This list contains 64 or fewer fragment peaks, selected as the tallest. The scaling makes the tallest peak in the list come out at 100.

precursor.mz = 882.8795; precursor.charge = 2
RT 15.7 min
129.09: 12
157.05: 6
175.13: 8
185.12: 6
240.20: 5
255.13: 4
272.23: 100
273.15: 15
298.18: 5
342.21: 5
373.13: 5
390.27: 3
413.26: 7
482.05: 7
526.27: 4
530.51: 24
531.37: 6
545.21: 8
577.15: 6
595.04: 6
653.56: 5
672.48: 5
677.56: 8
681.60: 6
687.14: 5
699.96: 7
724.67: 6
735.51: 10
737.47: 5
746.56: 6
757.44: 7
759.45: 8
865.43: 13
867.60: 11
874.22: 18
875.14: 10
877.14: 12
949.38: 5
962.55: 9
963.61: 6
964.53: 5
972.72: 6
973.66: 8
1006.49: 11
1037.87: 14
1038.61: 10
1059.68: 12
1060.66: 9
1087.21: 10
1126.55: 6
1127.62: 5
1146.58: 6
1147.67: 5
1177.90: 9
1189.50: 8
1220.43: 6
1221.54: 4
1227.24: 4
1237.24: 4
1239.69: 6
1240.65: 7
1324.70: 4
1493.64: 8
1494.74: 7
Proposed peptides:
  KEDGDTICSGPGMSDPR 90%
Modifications: none; Chemical formula: C69H113N21O29S2; Intensity explained: 32%; Observed mass: 1763.744 Da; Stretches of unproven order: K1-D3, G4-D5, T6-S9, G10-D15
Peaks accounted for: y2 = 272.23, parent-H2O^2 = 874.22, y10 or b10 = 1006.49, b5 = 545.21, y1 = 175.13, b15 = 1493.64, b4-NH3 = 413.26, b15 M+1 = 1494.74, b9 = 949.38, b2-H2O = 240.20, b3 = 373.13, y2-NH3 = 255.13

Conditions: The sample under study is from Mus musculus. Sample conditions: strain: TX1072 female embryonic stem cell line or derived clone; material: embryonic stem cell nuclear extract; extract: anti-FLAG immunoprecipitation, on-bead digest. Digestion protease: trypsin. Acquired on Orbitrap Fusion with HCD. Low-resolution MS/MS; allow 0.5 m/z on fragment masses.